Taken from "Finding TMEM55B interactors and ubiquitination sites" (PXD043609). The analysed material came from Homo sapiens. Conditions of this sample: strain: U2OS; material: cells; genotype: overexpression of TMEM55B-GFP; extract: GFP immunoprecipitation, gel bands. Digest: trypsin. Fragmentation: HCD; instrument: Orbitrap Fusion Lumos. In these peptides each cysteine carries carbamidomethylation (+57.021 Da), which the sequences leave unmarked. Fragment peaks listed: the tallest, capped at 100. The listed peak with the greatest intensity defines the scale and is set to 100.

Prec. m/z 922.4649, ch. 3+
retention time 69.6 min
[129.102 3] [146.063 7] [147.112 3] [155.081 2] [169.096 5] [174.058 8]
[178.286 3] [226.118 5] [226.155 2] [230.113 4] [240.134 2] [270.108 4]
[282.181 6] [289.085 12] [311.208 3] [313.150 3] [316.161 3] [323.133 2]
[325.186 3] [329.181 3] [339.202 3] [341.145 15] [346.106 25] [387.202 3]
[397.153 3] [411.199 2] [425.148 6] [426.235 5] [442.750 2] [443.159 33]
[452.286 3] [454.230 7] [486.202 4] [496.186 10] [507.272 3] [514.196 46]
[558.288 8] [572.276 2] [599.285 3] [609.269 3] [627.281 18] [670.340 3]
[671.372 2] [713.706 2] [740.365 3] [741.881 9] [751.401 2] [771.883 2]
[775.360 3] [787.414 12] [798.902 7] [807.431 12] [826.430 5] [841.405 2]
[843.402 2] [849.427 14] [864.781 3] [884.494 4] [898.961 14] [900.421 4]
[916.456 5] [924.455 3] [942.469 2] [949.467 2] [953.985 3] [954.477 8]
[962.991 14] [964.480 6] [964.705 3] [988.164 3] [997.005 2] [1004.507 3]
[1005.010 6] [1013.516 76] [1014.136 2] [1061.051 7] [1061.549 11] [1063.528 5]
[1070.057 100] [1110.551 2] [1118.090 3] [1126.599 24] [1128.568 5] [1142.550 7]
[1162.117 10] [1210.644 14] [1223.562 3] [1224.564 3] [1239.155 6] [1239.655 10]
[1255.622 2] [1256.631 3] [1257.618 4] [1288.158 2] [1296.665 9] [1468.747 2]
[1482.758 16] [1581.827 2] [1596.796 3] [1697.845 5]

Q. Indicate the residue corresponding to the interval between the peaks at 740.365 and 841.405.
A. That is a gap of 101.040, so it matches threonine (T) (residue mass 101.048).

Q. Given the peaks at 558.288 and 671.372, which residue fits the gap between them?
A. Taking the difference yields 113.084, in agreement with leucine or isoleucine (L/I), residue mass 113.084.

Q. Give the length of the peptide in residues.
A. 26 residues long.

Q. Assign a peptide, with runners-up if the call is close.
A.
#1 (+42.01)-MDGPAIITQVTNPKEDEGRLPGAGEK 99%

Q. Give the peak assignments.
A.
- y1-H2O, 129.102
- a1, 146.063
- y1, 147.112
- GP internal, 155.081
- PA internal, 169.096
- b1, 174.058
- GPA internal, 226.118
- PK internal, 226.155
- TQ internal, 230.113
- DGP internal, 270.108
- PAI internal, 282.181
- b2, 289.085
- TNP internal, 313.150
- TQV internal, 329.181
- GPAI internal, 339.202
- DGPA internal, 341.145
- b3, 346.106
- b4-H2O, 425.148
- y9++, 442.750
- b4, 443.159
- a5, 486.202
- b5-H2O, 496.186
- y10++, 507.272
- b5, 514.196
- y6, 558.288
- a6, 599.285
- b6-H2O, 609.269
- b6, 627.281
- y7, 671.372
- b7, 740.365
- y14++, 741.881
- y15++, 798.902
- y23+++, 807.431
- b8, 841.405
- y16++, 849.427
- y25+++, 864.781
- y9, 884.494
- y17++, 898.961
- precursor-H2O+++, 916.456
- y18-H2O++, 953.985
- y18-NH3++, 954.477
- y18++, 962.991
- y19-H2O++, 1004.507
- y19-NH3++, 1005.010
- y19++, 1013.516
- y20-H2O++, 1061.051
- y20-NH3++, 1061.549
- y20++, 1070.057
- y11-H2O, 1110.551
- y21-NH3++, 1118.090
- y21++, 1126.599
- y11, 1128.568
- y22++, 1162.117
- y23++, 1210.644
- y24++, 1239.155
- y24++ 13C, 1239.655
- y12, 1257.618
- y25-NH3++, 1288.158
- y25++, 1296.665
- y14, 1482.758
- y15, 1596.796
- y16, 1697.845